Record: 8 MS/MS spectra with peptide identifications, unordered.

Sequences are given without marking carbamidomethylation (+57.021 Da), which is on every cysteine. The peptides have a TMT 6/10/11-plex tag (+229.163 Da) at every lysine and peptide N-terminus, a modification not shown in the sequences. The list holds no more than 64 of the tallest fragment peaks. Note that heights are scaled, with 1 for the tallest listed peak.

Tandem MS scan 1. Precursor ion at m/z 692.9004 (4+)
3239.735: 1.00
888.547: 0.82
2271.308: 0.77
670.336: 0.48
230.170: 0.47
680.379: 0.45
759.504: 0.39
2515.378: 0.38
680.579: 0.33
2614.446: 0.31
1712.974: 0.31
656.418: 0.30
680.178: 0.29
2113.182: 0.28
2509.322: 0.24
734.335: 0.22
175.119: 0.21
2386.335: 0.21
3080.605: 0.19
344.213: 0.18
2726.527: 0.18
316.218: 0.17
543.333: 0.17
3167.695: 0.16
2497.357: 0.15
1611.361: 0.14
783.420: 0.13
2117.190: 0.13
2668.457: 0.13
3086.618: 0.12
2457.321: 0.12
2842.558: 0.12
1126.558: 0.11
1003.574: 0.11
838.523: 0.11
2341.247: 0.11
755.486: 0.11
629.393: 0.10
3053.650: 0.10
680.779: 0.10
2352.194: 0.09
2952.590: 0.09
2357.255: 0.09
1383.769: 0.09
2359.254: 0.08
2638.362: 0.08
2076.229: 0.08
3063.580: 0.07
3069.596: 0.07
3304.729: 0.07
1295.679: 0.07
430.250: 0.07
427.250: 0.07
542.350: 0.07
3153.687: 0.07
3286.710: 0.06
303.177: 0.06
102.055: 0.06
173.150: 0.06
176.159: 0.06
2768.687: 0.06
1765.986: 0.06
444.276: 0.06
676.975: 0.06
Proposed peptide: AELLVTEAPSKPITVTVEEQR
Reliability: good
Lower-ranked matches: none
Precursor mass error: -0.4 ppm; Residues the ladder does not order: A1-E2, T6-A8, P9-E19
Fragment annotation:
* 102.055 = Imm-E
* 175.119 = y1
* 230.170 = tag ion
* 303.177 = y2
* 430.250 = b2
* 543.333 = b3
* 656.418 = b4
* 755.486 = b5
* 838.523 = b6-H2O
* 1712.974 = y13
* 1765.986 = y14-H2O
* 2113.182 = y17

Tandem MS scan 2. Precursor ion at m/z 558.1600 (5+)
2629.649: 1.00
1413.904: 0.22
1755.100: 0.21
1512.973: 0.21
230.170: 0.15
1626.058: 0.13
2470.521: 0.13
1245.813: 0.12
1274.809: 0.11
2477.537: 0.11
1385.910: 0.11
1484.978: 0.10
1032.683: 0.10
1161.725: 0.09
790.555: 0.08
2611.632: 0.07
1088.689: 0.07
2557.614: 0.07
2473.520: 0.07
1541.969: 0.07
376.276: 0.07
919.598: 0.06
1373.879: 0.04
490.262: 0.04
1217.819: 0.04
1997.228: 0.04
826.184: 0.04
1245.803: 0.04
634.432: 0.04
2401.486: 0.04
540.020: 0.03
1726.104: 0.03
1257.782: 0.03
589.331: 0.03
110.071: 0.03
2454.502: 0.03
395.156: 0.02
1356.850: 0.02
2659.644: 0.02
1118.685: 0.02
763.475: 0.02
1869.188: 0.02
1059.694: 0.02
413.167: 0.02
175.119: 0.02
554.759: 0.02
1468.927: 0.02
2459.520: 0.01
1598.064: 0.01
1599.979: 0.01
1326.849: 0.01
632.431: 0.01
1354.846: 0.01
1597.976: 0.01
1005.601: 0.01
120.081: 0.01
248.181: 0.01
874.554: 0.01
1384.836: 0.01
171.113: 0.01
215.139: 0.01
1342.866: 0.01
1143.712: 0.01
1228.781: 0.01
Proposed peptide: ATKKEPAVLELEGKK
Reliability: firm
Lower-ranked matches: none
Precursor mass error: -0.7 ppm; Residues the ladder does not order: A1-E5, G13-K14
Fragment annotation:
* 230.170 = tag ion
* 376.276 = y1
* 554.759 = precursor-NH3^5+
* 790.555 = y3
* 919.598 = y4
* 1032.683 = y5
* 1143.712 = y6-H2O
* 1161.725 = y6
* 1217.819 = a5
* 1228.781 = b5-NH3
* 1245.813 = b5
* 1257.782 = y7-NH3
* 1274.809 = y7
* 1342.866 = b6
* 1356.850 = y8-NH3
* 1373.879 = y8
* 1385.910 = a7
* 1413.904 = b7
* 1484.978 = a8
* 1512.973 = b8
* 1541.969 = y10
* 1598.064 = a9
* 1626.058 = b9
* 1755.100 = b10
* 1997.228 = b12

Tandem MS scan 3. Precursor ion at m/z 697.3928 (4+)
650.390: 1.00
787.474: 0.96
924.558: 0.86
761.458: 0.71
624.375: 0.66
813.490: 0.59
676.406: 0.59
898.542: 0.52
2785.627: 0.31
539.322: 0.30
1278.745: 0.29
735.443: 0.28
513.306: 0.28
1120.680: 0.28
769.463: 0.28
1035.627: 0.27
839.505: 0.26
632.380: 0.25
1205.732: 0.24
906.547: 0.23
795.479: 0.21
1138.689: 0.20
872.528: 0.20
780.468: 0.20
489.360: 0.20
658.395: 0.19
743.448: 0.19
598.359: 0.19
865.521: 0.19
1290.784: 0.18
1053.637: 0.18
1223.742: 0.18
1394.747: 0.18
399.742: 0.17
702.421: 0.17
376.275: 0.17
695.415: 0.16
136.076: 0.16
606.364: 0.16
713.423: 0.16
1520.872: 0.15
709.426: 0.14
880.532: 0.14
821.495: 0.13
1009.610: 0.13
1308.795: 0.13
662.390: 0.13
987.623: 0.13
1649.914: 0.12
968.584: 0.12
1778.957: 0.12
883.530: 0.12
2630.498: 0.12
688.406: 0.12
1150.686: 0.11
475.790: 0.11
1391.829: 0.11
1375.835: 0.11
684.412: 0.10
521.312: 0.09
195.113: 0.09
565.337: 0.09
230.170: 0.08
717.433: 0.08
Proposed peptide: EKSAIYQLEEEYENLLK
Reliability: good
Lower-ranked matches: none
Precursor mass error: +2.3 ppm; Residues the ladder does not order: E1-I5, Y12-L15
Fragment annotation:
* 136.076 = Imm-Y
* 230.170 = tag ion
* 376.275 = y1
* 489.360 = y2
* 987.623 = b5
* 1150.686 = b6
* 1278.745 = b7
* 1391.829 = b8
* 1520.872 = b9
* 1649.914 = b10
* 1778.957 = b11

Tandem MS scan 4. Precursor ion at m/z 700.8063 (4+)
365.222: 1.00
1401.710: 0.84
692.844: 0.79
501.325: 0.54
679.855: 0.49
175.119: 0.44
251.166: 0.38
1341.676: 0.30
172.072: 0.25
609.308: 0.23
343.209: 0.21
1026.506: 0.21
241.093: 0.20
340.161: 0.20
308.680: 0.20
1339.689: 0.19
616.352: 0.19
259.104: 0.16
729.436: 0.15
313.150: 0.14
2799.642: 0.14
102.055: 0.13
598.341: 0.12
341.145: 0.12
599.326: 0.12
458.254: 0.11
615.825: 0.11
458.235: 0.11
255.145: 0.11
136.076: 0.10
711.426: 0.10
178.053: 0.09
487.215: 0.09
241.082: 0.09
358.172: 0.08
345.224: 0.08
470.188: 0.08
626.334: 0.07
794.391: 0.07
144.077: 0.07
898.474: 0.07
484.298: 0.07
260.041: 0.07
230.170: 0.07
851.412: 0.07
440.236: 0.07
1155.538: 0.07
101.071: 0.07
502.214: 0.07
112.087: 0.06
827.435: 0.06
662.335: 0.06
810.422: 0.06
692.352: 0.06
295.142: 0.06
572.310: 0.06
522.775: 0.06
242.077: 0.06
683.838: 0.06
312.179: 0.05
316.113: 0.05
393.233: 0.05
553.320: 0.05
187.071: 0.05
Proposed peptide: YTDQGGEEEEDYESEEQLQHR
Reliability: good
Lower-ranked matches: none
Precursor mass error: +0.5 ppm; Residues the ladder does not order: T2-D3, Q4-G5, E7-Y12, E13-E15, E16-Q17
Fragment annotation:
* 101.071 = Imm-Q
* 102.055 = Imm-E
* 112.087 = Imm-R-NH3
* 136.076 = Imm-Y
* 175.119 = y1
* 230.170 = tag ion
* 312.179 = y2
* 393.233 = b1
* 440.236 = y3
* 553.320 = y4
* 609.308 = b3
* 794.391 = b5
* 810.422 = y6
* 851.412 = b6
* 1155.538 = y9

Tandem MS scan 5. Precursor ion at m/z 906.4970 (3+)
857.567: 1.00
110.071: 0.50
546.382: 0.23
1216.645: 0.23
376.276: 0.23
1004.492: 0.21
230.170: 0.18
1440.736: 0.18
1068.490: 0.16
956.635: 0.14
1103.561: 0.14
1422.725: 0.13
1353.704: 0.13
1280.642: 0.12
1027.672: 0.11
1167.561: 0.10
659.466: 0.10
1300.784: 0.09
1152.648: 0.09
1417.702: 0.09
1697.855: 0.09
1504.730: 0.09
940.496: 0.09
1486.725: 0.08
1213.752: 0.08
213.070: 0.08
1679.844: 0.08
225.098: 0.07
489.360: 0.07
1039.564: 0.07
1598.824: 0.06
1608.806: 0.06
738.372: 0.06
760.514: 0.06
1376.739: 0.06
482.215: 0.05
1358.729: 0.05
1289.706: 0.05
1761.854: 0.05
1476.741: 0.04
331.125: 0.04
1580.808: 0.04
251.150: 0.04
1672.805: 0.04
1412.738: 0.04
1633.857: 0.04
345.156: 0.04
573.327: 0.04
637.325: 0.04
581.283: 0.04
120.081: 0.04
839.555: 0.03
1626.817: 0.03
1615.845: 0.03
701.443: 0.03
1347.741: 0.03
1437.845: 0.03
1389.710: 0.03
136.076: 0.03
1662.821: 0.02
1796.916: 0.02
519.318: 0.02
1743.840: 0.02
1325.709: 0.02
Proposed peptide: M[Oxidation]M[Oxidation]ITSQDVLHSWAVPTLGLK
Reliability: firm
Lower-ranked matches: none
Precursor mass error: -0.2 ppm; Residues the ladder does not order: M1-I3, S5-D7
Fragment annotation:
* 110.071 = Imm-H
* 225.098 = HS internal
* 230.170 = tag ion
* 251.150 = LH internal
* 331.125 = SQD internal
* 345.156 = SWA internal
* 376.276 = y1
* 482.215 = HSWA internal
* 489.360 = y2
* 546.382 = y3
* 573.327 = b3-CH4SO
* 637.325 = b3
* 659.466 = y4
* 738.372 = b4
* 760.514 = y5
* 839.555 = y6-H2O
* 857.567 = y6
* 956.635 = y7
* 1004.492 = b7-CH4SO
* 1027.672 = y8
* 1068.490 = b7
* 1103.561 = b8-CH4SO
* 1167.561 = b8
* 1213.752 = y9
* 1216.645 = b9-CH4SO
* 1280.642 = b9
* 1300.784 = y10
* 1353.704 = b10-CH4SO
* 1389.710 = a10
* 1417.702 = b10
* 1437.845 = y11
* 1440.736 = b11-CH4SO
* 1476.741 = a11
* 1486.725 = b11-H2O
* 1504.730 = b11
* 1626.817 = b12-CH4SO
* 1672.805 = b12-H2O
* 1697.855 = b13-CH4SO
* 1743.840 = b13-H2O
* 1761.854 = b13
* 1796.916 = b14-CH4SO

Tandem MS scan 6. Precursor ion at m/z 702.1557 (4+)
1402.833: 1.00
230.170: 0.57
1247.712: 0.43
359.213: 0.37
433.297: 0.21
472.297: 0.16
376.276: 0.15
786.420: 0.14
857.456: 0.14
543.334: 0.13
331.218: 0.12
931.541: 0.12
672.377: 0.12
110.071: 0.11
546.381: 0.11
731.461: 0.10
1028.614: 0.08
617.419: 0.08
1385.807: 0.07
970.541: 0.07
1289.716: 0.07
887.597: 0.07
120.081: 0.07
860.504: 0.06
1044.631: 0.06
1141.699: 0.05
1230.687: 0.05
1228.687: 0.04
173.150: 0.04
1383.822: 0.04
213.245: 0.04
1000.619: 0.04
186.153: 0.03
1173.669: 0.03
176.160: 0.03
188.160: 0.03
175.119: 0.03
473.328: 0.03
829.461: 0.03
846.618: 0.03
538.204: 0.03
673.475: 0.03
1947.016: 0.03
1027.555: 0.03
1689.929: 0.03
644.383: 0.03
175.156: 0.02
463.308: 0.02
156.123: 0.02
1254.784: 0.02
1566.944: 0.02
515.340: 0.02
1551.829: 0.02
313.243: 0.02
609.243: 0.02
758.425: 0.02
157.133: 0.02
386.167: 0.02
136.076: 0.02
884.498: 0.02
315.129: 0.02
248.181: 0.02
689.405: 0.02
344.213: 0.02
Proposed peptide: NKPTELLEENTEEKSK
Reliability: good
Lower-ranked matches: none
Precursor mass error: -0.2 ppm; Residues the ladder does not order: K2-E5, E9-K14
Fragment annotation:
* 230.170 = tag ion
* 344.213 = b1
* 376.276 = y1
* 463.308 = y2
* 673.475 = a2
* 1000.619 = a5
* 1028.614 = b5
* 1141.699 = b6
* 1254.784 = b7
* 1383.822 = b8
* 1551.829 = y9

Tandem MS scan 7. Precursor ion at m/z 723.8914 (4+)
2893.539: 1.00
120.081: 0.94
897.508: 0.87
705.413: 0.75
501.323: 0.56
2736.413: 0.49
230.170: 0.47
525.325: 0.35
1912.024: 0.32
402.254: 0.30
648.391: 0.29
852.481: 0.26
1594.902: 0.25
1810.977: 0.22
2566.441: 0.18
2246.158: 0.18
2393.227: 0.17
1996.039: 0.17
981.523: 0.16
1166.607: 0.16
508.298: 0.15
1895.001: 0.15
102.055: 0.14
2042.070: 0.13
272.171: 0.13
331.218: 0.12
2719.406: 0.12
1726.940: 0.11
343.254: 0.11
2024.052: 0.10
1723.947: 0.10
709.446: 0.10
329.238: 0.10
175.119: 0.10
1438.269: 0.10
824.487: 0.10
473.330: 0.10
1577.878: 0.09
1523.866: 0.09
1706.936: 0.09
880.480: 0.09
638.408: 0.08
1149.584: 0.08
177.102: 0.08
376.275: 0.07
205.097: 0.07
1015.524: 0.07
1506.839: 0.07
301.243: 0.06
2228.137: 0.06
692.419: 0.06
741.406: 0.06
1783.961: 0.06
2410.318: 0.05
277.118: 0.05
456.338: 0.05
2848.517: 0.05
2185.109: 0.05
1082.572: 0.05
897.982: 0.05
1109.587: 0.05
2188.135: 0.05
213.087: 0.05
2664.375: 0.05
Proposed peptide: TAVFGFETSEAKGPDGMALPRPR
Reliability: firm
Lower-ranked matches: none
Precursor mass error: -0.2 ppm; Residues the ladder does not order: P14-D15, G16-M17, P20-R21
Fragment annotation:
* 102.055 = Imm-E
* 120.081 = Imm-F
* 175.119 = y1
* 177.102 = FG-CO internal
* 205.097 = FG internal
* 213.087 = PD internal
* 230.170 = tag ion
* 272.171 = y2
* 277.118 = FE internal
* 331.218 = b1
* 402.254 = b2
* 473.330 = a3
* 501.323 = b3
* 508.298 = y4-NH3
* 525.325 = y4
* 638.408 = y5
* 648.391 = b4
* 692.419 = y6-NH3
* 705.413 = b5
* 709.446 = y6
* 824.487 = a6
* 852.481 = b6
* 880.480 = y8-NH3
* 897.508 = y8
* 981.523 = b7
* 1082.572 = b8
* 1109.587 = y10
* 1149.584 = y11-NH3
* 1166.607 = y11
* 1506.839 = y12-NH3
* 1523.866 = y12
* 1577.878 = y13-NH3
* 1594.902 = y13
* 1723.947 = y14
* 1726.940 = b12
* 1783.961 = b13
* 1810.977 = y15
* 1895.001 = y16-NH3
* 1912.024 = y16
* 1996.039 = b15
* 2024.052 = y17-NH3
* 2188.135 = y18
* 2228.137 = y19-NH3

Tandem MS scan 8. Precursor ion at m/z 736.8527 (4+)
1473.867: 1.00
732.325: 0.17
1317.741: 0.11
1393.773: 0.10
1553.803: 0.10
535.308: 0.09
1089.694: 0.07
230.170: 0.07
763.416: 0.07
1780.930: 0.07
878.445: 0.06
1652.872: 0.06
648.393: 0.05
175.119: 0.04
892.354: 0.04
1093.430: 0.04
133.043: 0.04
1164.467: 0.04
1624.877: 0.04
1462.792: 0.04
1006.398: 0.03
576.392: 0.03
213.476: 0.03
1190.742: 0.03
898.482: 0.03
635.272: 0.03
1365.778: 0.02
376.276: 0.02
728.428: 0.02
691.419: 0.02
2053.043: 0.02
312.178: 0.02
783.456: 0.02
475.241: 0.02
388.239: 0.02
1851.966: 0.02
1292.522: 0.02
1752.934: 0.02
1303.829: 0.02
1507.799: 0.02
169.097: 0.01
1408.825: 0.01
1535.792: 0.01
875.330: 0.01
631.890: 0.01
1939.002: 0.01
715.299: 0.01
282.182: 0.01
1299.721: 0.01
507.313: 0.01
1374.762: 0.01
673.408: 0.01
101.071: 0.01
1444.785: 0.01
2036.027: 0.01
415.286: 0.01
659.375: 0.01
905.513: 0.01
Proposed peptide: GTFLDDTGKCVQASNCPCYHR
Reliability: firm
Lower-ranked matches: none
Precursor mass error: -0.5 ppm; Residues the ladder does not order: G1-T2, T7-K9
Fragment annotation:
* 101.071 = Imm-Q
* 133.043 = Imm-C(cam)
* 175.119 = y1
* 230.170 = tag ion
* 312.178 = y2
* 388.239 = b2
* 475.241 = y3
* 507.313 = a3
* 535.308 = b3
* 635.272 = y4
* 648.393 = b4
* 715.299 = y5-NH3
* 732.325 = y5
* 763.416 = b5
* 875.330 = y6-NH3
* 878.445 = b6
* 892.354 = y6
* 1006.398 = y7
* 1093.430 = y8
* 1164.467 = y9
* 1292.522 = y10
* 1365.778 = a9
* 1393.773 = b9
* 1535.792 = b10-H2O
* 1553.803 = b10
* 1624.877 = a11
* 1652.872 = b11
* 1752.934 = a12
* 1780.930 = b12
* 1851.966 = b13
* 1939.002 = b14
* 2036.027 = b15-NH3
* 2053.043 = b15

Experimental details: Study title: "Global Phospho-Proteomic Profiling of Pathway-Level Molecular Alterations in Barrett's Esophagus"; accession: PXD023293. Species: Homo sapiens. Digestion was done with trypsin. Instrument for these spectra: Q Exactive HF-X. The software merged each recognised isotope cluster into one peak at charge 1.